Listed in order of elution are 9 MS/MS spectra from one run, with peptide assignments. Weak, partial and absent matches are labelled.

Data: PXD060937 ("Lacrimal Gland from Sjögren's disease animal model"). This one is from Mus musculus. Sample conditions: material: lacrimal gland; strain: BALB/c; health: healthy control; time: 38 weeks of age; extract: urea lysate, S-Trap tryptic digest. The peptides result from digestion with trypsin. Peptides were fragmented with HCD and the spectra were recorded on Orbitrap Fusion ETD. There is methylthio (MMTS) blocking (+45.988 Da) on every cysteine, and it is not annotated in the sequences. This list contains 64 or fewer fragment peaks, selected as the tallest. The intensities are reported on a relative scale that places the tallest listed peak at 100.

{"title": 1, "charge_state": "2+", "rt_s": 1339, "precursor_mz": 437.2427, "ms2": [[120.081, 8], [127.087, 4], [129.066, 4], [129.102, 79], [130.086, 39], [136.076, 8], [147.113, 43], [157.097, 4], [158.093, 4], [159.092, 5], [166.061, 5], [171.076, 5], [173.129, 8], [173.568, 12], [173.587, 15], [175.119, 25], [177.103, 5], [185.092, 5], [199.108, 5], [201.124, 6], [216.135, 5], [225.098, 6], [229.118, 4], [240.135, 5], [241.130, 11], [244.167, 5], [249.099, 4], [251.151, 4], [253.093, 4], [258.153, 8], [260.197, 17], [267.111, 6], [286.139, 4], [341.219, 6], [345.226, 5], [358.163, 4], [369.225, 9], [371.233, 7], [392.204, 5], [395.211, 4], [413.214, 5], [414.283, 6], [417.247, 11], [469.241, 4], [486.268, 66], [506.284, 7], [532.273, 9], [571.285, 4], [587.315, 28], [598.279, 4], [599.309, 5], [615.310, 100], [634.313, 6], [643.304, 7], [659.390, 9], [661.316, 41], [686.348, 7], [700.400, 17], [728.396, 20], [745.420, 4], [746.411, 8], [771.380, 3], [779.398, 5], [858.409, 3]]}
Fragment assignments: none
Best hit: none found

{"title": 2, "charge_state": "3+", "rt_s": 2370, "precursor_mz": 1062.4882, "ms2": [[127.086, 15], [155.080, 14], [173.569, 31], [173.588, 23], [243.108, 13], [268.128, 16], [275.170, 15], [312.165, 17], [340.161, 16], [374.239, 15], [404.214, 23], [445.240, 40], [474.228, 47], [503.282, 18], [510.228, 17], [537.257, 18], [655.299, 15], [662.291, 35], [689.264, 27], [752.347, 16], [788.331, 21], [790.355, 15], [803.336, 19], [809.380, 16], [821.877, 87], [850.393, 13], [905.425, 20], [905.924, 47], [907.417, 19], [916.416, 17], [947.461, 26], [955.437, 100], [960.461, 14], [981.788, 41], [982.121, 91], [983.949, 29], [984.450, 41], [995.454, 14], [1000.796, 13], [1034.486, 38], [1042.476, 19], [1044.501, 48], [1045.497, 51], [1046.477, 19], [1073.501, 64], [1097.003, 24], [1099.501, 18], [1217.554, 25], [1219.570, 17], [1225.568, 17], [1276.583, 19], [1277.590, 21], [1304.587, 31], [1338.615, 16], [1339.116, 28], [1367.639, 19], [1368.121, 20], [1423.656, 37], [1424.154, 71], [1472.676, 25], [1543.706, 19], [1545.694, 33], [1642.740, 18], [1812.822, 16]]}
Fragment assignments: y4 = 474.228, y6 = 662.291, y7 = 790.355, y9 = 960.461, y10 = 1073.501, y10^2 = 537.257, y12 = 1217.554, y13 = 1304.587, y16 = 1545.694, y17 = 1642.740, y17^2 = 821.877, y18^2 = 850.393, y19 = 1812.822, y20^2 = 955.437, y21^2 = 983.949, y27^2 = 1225.568, y29^2 = 1338.615, y31^2 = 1423.656, y33^3 = 1000.796, b4 = 243.108, b5 = 340.161, b7 = 510.228, b15 = 1219.570, b16 = 1276.583, b19 = 1543.706, b22^2 = 905.924, a5 = 312.165, int GP-CO = 127.086, int GP = 155.080, int GPP(ox) = 268.128, y21^2 isotope = 984.450, b16 isotope = 1277.590, y29^2 isotope = 1339.116, y31^2 isotope = 1424.154
Best hit: GGAGPP(ox)GPEGGKGP(ox)AGPP(ox)GPP(ox)GASGSP(ox)GLQGMP(ox)GER
Est. probability: 35%
Runners-up: n/a

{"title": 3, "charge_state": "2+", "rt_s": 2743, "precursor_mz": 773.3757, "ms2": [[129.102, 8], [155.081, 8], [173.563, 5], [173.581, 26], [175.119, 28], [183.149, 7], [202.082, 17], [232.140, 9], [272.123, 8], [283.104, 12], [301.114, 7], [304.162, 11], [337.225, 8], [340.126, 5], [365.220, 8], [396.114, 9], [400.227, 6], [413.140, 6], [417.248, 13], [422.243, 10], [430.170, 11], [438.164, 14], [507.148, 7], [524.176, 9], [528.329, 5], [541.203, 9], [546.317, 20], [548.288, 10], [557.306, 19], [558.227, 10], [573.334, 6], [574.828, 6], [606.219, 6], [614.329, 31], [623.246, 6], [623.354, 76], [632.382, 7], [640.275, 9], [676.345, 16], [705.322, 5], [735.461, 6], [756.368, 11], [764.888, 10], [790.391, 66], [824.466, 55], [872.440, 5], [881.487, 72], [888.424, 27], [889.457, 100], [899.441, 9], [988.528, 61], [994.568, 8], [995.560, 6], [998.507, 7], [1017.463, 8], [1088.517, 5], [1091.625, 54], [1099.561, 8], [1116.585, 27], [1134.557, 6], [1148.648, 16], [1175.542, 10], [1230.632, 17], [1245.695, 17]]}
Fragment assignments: y1 = 175.119, y2 = 304.162, y3 = 417.248, y4 = 548.288, y5 = 676.345, y6 = 790.391, y7 = 889.457, y8 = 988.528, y9 = 1116.585, y10 = 1230.632, b2 = 202.082, b4 = 430.170, b5 = 558.227, b7 = 756.368, y7-NH3 = 872.440, y9-NH3 = 1099.561, b4-NH3 = 413.140, b5-NH3 = 541.203, b6-NH3 = 640.275
Best hit: SNNNQVVNQMLER
Est. probability: 99%
Runners-up: n/a

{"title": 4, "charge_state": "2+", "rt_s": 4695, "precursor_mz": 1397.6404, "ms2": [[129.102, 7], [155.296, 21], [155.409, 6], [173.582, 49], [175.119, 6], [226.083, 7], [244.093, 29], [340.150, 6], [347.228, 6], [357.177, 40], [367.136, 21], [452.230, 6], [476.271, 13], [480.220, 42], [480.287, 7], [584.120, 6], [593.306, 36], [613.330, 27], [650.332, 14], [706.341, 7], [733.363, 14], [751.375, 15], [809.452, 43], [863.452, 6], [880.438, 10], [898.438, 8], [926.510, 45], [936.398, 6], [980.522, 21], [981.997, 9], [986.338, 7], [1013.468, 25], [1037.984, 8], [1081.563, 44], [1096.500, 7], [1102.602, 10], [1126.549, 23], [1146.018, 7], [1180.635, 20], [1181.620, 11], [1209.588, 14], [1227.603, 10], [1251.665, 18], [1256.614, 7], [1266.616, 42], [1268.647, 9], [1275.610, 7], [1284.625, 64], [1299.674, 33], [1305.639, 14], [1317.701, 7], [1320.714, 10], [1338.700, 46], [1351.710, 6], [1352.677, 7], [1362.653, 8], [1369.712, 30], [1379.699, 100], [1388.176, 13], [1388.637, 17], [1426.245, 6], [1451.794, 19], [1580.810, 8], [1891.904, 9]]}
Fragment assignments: y3 = 347.228, y4 = 476.271, y5 = 613.330, y7 = 809.452, y9 = 980.522, y10 = 1081.563, y11 = 1180.635, y12 = 1251.665, y13 = 1338.700, y14 = 1451.794, y15 = 1580.810, y23^2 = 1275.610, b2 = 244.093, b3 = 357.177, b8 = 936.398, y1-H2O = 129.102, b2-H2O = 226.083, b3-NH3 = 340.150, precursor-NH3^2 = 1388.637
Best hit: NELFTDSECQEISAVTGNPVHESLK with an M+1 precursor
Est. probability: 98%
Runners-up: n/a

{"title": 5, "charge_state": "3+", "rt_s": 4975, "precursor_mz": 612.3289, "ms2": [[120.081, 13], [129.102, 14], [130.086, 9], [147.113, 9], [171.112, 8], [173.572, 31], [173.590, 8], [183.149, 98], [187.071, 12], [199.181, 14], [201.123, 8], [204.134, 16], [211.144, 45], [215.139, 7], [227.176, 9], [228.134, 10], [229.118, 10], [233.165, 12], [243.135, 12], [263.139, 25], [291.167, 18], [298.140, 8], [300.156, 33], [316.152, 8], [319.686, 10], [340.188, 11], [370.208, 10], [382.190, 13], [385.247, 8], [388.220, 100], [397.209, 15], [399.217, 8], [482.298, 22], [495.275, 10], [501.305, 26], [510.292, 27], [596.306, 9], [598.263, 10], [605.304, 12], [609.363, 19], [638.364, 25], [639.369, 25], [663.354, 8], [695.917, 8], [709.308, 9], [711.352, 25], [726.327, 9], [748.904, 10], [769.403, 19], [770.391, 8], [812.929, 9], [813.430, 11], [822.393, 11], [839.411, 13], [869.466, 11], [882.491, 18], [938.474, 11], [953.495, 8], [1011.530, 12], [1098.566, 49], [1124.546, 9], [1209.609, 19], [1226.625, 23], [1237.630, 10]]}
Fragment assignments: y1 = 147.113, y2 = 204.134, y3 = 291.167, y4 = 388.220, y5 = 501.305, y6 = 638.364, y6^2 = 319.686, y7 = 769.403, y8 = 882.491, y9 = 1011.530, y10 = 1098.566, y11 = 1226.625, y12^2 = 663.354, y15^2 = 812.929, y16^2 = 869.466, b2 = 211.144, b3 = 340.188, b4 = 397.209, b5 = 510.292, b6 = 609.363, b9 = 953.495, y1-H2O = 129.102, y1-NH3 = 130.086, y4-H2O = 370.208, y11-NH3 = 1209.609, y11-NH3^2 = 605.304, a2 = 183.149, a5 = 482.298, int GL = 171.112, int EG = 187.071, int LE-CO = 215.139, int VQ = 228.134, int LE = 243.135, int LEG = 300.156, int LMH = 382.190, int LMHL = 495.275, y15^2 isotope = 813.430
Best hit: PLEGLVQSELMHLPSGK
Est. probability: 99%
Runners-up: n/a

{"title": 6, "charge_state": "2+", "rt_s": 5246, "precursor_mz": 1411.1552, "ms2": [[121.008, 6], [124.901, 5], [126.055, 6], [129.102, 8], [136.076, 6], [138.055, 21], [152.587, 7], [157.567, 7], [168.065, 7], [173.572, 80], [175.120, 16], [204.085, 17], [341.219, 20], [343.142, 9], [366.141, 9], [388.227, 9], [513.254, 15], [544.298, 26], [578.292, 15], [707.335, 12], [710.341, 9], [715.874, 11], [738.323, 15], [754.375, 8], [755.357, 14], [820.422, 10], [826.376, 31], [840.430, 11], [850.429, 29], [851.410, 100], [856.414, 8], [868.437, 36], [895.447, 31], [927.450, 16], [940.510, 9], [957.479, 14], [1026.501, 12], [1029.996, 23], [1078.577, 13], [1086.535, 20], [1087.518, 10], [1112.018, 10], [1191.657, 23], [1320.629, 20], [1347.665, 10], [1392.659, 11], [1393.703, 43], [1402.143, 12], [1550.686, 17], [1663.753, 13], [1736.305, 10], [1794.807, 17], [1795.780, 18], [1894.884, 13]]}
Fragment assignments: y1 = 175.120, y5 = 578.292, y6 = 707.335, y7 = 820.422, y9 = 1086.535, y11 = 1320.629, y13 = 1550.686, y14 = 1663.753, y15 = 1794.807, b8 = 856.414, b9 = 927.450, b10 = 1026.501, b7-H2O = 710.341, precursor-NH3^2 = 1402.143
Best hit: IGGELEEQAVMLDDFSHELESTQSR with an M+1 precursor
Est. probability: 90%
Runners-up: n/a

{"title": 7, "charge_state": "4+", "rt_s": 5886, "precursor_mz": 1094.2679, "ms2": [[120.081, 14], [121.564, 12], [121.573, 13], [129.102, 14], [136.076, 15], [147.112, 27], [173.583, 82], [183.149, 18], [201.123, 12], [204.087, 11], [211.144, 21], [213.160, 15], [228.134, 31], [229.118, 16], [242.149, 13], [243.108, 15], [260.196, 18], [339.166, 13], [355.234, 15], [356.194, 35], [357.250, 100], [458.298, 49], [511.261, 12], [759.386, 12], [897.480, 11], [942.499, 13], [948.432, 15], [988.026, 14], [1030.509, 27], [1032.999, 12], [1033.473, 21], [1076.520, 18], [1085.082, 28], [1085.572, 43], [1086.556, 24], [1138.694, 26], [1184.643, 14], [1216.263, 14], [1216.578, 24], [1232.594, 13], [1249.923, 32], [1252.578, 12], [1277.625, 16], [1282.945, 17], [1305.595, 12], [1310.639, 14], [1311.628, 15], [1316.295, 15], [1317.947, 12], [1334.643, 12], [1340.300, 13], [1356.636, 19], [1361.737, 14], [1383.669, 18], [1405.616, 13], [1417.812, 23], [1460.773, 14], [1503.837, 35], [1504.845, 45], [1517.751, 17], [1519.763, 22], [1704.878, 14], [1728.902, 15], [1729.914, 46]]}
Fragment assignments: y1 = 147.112, y2 = 260.196, y3 = 357.250, y10 = 1138.694, y13 = 1503.837, y33^3 = 1249.923, y34^3 = 1282.945, y36^3 = 1340.300, b2 = 228.134, b3 = 356.194, b10 = 1086.556, y1-H2O = 129.102, b3-NH3 = 339.166, imm. F = 120.081, imm. Y = 136.076, y13 isotope = 1504.845
Best hit: LNQATVTSN(deam)RPGLFYGQCSEICGSNHSFMPIVLEMVPLK
Est. probability: 35%
Runners-up: LNQATVTSNRPGLFYGQCSEICGSN(deam)HSFMPIVLEMVPLK [25%]; LNQATVTSNRPGLFYGQ(deam)CSEICGSNHSFMPIVLEMVPLK [10%]
These differ only in where the modification sits.

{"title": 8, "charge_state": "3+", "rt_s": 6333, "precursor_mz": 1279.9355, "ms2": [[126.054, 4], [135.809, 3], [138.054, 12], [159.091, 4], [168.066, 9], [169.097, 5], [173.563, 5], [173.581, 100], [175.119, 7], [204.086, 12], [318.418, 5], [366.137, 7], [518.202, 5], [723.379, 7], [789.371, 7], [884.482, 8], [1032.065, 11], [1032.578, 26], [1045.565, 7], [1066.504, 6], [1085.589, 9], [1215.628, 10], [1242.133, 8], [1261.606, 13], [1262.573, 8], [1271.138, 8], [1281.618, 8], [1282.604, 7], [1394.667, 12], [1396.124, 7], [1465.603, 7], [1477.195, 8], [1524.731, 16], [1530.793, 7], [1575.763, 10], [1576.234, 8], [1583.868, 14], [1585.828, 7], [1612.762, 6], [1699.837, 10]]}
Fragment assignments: y1 = 175.119, y15 = 1583.868, y23^2 = 1281.618, y25^2 = 1394.667, y27^2 = 1524.731, b2 = 169.097, b8 = 789.371, imm. W = 159.091
Best hit: APASLCVTPYPEPSECSWKDPEAEAALELALSITR with an M+1 precursor
Est. probability: 60%
Runners-up: n/a

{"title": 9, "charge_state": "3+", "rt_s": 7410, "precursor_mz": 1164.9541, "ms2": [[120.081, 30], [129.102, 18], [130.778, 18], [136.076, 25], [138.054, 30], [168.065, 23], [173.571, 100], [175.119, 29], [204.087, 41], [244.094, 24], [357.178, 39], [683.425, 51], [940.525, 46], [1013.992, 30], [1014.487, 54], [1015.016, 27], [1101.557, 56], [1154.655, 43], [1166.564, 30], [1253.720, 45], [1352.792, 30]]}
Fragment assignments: y1 = 175.119, y6 = 683.425, y8 = 940.525, y10 = 1154.655, y11 = 1253.720, y12 = 1352.792, b17^2 = 1013.992, imm. Y = 136.076, b17^2 isotope = 1014.487
Best hit: YLCDEQKELQALYALQALVVTLEQPANLLR with an M+1 precursor
Est. probability: 60%
Runners-up: n/a